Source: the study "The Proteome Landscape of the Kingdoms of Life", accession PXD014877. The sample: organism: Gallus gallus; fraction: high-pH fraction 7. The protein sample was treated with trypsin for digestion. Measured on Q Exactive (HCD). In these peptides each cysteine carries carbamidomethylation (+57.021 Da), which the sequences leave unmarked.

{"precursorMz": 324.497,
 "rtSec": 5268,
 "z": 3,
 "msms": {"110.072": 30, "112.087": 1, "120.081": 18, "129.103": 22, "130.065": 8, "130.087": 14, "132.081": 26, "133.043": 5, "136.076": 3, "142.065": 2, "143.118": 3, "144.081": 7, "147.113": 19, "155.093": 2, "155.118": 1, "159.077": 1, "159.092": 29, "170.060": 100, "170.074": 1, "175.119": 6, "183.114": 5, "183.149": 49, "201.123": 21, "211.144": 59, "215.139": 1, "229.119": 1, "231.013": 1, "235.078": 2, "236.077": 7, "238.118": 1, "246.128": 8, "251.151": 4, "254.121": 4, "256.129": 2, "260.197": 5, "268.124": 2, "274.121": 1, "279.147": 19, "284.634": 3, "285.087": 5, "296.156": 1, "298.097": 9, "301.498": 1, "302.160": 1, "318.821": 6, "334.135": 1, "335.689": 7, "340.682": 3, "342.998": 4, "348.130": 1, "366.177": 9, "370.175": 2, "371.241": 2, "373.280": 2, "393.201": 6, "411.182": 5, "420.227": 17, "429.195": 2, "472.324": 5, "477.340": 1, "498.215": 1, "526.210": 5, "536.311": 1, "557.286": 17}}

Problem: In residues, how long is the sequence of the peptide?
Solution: Residues: 7.

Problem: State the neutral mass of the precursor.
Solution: 970.469 Da, the result of (m/z minus 1.00728) times 3.

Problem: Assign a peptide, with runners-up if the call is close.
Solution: WDLHCLK (0.99)

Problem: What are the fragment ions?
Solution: 110.072 imm. H | 159.092 imm. W | 129.103 y1-18 | 147.113 y1 | 279.147 y4^2 | 420.227 y3 | 557.286 y4 | 130.087 y1-17 | 366.177 internal DLH | 335.689 y5^2 | 393.201 y6^2 | 318.821 prec-17^3 | 526.210 internal DLHC | 260.197 y2 | 411.182 internal LHC | 133.043 imm. C(cam) | 274.121 a2